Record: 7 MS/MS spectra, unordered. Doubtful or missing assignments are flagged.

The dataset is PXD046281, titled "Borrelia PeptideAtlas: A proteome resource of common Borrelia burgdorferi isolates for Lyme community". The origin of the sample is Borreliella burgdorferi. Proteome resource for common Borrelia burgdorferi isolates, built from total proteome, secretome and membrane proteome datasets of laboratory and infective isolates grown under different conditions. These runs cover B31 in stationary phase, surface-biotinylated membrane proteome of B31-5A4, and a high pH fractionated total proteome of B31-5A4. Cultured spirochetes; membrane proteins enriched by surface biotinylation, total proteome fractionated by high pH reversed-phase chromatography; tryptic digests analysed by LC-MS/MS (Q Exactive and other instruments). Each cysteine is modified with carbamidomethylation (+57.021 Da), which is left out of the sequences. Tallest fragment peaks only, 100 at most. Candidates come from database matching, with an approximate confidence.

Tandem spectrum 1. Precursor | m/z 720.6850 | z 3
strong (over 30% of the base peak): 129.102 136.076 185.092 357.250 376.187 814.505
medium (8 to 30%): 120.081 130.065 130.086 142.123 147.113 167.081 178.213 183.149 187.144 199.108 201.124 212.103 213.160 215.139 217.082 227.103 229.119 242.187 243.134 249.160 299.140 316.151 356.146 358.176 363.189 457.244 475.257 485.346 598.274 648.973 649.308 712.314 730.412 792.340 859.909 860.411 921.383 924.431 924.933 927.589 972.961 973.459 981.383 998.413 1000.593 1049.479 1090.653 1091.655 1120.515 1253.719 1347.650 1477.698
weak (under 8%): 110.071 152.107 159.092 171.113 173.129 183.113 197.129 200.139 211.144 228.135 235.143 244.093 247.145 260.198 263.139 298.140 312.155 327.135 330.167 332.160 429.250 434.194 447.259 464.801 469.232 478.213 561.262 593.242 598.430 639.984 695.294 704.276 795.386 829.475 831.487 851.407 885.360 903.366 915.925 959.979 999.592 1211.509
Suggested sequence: LTPEELENLAKEAQDDSEK at M+1
Match probability: 90%
Modifications: none
Matched intensity: 36%
Ion assignments:
m/z 129.102: y1-H2O
m/z 921.383: y8
m/z 147.113: y1
m/z 649.308: y17^3 isotope
m/z 187.144: a2
m/z 973.459: y17^2 isotope
m/z 1120.515: y10
m/z 924.933: y16^2 isotope
m/z 356.146: internal PEE
m/z 1049.479: y9
m/z 130.086: y1-NH3
m/z 215.139: b2
m/z 972.961: y17^2
m/z 924.431: y16^2
m/z 712.314: internal PEELEN
m/z 792.340: y7
m/z 860.411: y15^2 isotope
m/z 363.189: y3
m/z 648.973: y17^3
m/z 859.909: y15^2
m/z 457.244: internal KEAQ
m/z 1347.650: y12
m/z 598.274: internal PEELE
m/z 469.232: internal PEEL
m/z 478.213: y4
m/z 795.386: y14^2
m/z 704.276: y6-NH3
m/z 903.366: y8-H2O
m/z 197.129: b2-H2O
m/z 593.242: y5
m/z 915.925: y16-NH3^2

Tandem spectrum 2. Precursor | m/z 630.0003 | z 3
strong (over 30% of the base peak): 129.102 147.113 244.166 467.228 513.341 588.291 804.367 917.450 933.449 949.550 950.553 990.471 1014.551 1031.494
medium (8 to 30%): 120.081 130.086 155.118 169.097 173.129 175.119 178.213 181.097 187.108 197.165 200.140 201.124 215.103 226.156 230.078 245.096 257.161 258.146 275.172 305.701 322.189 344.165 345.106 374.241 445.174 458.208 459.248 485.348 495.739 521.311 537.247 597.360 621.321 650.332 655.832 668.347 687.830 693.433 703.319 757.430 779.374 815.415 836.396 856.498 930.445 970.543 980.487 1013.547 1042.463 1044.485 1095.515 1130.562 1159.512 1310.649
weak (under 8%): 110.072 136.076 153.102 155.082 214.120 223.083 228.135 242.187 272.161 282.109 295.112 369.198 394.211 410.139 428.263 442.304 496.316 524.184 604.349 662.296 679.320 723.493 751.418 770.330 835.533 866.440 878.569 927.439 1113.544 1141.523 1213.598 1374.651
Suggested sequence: KISIAPM(ox)VNITDEHFR at M+1
Match probability: 99%
Modifications: oxidation on M7
Matched intensity: 32%
Ion assignments:
m/z 804.367: y6
m/z 513.341: b5
m/z 1031.494: y8
m/z 588.291: y4
m/z 917.450: y7
m/z 703.319: y5
m/z 1130.562: y9
m/z 757.430: b7
m/z 459.248: y3
m/z 305.701: b6^2
m/z 175.119: y1
m/z 970.543: b9
m/z 655.832: y11-CH4SO^2
m/z 687.830: y11^2
m/z 120.081: imm F
m/z 1310.649: y11-CH4SO
m/z 856.498: b8
m/z 458.208: internal PM(ox)VN
m/z 344.165: internal PM(ox)V
m/z 485.348: a5
m/z 322.189: y2
m/z 693.433: b7-CH4SO
m/z 442.304: b4
m/z 679.320: y11-NH3^2
m/z 110.072: imm H
m/z 1213.598: y10-CH4SO
m/z 242.187: b2
m/z 1113.544: y9-NH3
m/z 272.161: internal SIA
m/z 1374.651: y11
m/z 496.316: b5-NH3

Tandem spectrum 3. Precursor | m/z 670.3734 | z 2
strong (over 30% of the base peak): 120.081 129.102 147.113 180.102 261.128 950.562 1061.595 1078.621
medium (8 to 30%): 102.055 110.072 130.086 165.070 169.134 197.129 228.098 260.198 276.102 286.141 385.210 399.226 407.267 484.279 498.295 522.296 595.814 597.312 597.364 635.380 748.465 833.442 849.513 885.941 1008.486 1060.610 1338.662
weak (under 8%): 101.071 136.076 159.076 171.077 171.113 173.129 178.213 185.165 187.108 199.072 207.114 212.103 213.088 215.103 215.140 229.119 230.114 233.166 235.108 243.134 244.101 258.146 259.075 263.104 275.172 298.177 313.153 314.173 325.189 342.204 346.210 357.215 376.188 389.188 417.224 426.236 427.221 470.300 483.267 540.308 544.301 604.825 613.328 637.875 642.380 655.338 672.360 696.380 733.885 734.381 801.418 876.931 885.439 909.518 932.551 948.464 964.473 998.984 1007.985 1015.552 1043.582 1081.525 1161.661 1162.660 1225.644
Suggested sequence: IM(ox)QTTLLDFIK at M+1
Match probability: 99%
Modifications: oxidation on M2
Matched intensity: 45%
Ion assignments:
m/z 120.081: imm F
m/z 129.102: y1-H2O
m/z 1078.621: y9
m/z 950.562: y8
m/z 1061.595: y9-NH3
m/z 147.113: y1
m/z 261.128: b2
m/z 849.513: y7
m/z 522.296: y4
m/z 635.380: y5
m/z 407.267: y3
m/z 197.129: b2-CH4SO
m/z 748.465: y6
m/z 1060.610: y9-H2O
m/z 130.086: y1-NH3
m/z 260.198: y2
m/z 637.875: precursor-CH4SO^2
m/z 376.188: internal LDF
m/z 1162.660: y10-CH4SO isotope
m/z 389.188: b3
m/z 342.204: internal LLD
m/z 101.071: imm Q
m/z 325.189: b3-CH4SO
m/z 1161.661: y10-CH4SO
m/z 613.328: y10^2
m/z 426.236: b4-CH4SO
m/z 1015.552: b9-CH4SO
m/z 932.551: y8-H2O

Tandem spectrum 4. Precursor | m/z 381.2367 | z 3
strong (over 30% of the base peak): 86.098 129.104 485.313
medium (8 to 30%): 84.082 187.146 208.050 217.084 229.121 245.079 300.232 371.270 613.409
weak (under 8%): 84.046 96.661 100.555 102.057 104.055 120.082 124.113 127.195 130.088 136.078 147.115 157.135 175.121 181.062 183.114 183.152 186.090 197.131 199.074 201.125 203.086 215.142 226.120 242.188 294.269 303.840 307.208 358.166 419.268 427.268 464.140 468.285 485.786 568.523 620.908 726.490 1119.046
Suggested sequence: unidentified

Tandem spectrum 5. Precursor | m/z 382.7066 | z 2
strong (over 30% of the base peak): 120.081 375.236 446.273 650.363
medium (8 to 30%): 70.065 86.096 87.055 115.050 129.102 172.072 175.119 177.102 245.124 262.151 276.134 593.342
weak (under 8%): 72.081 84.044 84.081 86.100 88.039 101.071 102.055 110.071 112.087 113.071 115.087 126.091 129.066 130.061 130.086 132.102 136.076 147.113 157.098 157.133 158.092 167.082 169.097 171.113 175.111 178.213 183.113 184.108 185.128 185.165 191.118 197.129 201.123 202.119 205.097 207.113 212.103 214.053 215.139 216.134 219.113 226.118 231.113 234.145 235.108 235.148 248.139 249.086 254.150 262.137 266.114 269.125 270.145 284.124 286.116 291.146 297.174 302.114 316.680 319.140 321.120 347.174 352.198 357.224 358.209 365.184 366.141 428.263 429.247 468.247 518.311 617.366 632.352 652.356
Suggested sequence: (ac)-AGFAISR at M+1
Match probability: 90%
Modifications: acetylation on the N-terminus
Matched intensity: 66%
Ion assignments:
m/z 120.081: imm F
m/z 446.273: y4
m/z 650.363: y6
m/z 375.236: y3
m/z 86.096: imm L/I
m/z 175.119: y1
m/z 262.151: y2
m/z 593.342: y5
m/z 276.134: internal GFA
m/z 245.124: y2-NH3
m/z 177.102: internal GF-CO
m/z 205.097: internal GF
m/z 191.118: internal FA-CO
m/z 157.133: internal AI-CO
m/z 219.113: internal FA
m/z 358.209: y3-NH3
m/z 158.092: y1-NH3
m/z 201.123: internal IS
m/z 429.247: y4-NH3
m/z 185.128: internal AI
m/z 357.224: y3-H2O
m/z 428.263: y4-H2O
m/z 632.352: y6-H2O
m/z 112.087: imm R-NH3
m/z 297.174: y5^2
m/z 316.680: y6-H2O^2
m/z 183.113: internal IS-H2O

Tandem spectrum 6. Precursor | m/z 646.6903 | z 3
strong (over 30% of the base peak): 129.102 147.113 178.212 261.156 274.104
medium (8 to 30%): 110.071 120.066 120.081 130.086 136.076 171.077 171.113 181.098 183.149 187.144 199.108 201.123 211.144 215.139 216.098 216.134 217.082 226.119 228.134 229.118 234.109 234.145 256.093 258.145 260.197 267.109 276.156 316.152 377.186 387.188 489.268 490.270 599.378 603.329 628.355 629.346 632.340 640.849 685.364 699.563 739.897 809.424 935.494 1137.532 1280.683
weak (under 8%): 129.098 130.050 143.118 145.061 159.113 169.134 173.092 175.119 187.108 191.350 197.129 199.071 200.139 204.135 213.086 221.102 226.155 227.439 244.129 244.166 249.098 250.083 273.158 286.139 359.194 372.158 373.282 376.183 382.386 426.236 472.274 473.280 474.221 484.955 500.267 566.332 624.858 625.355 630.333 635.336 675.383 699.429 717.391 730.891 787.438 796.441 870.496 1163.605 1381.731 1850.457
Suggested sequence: not identified

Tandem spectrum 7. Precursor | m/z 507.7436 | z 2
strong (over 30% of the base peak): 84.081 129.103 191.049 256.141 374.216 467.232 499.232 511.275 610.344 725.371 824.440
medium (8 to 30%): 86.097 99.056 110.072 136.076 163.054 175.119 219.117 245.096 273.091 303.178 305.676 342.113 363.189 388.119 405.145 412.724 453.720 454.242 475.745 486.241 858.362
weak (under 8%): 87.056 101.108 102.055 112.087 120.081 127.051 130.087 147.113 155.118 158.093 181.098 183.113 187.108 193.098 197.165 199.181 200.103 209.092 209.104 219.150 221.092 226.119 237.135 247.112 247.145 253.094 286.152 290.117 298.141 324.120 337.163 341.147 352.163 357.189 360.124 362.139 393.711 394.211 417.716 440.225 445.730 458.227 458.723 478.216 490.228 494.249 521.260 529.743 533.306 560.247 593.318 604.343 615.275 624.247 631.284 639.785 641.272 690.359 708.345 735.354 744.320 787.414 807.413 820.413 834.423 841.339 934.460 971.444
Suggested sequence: (ac)-M(ox)VDVHAQR at M+1
Match probability: 90%
Modifications: acetylation on the N-terminus and oxidation on M1
Matched intensity: 45%
Ion assignments:
m/z 511.275: y4
m/z 725.371: y6
m/z 374.216: y3
m/z 610.344: y5
m/z 824.440: y7
m/z 256.141: y4^2
m/z 110.072: imm H
m/z 305.676: y5^2
m/z 175.119: y1
m/z 363.189: y6^2
m/z 303.178: y2
m/z 412.724: y7^2
m/z 494.249: y4-NH3
m/z 708.345: y6-NH3
m/z 593.318: y5-NH3
m/z 237.135: internal VH
m/z 357.189: y3-NH3
m/z 807.413: y7-NH3
m/z 286.152: y2-NH3
m/z 352.163: internal DVH
m/z 112.087: imm R-NH3
m/z 209.104: internal HA
m/z 158.093: y1-NH3
m/z 337.163: internal HAQ
m/z 200.103: internal AQ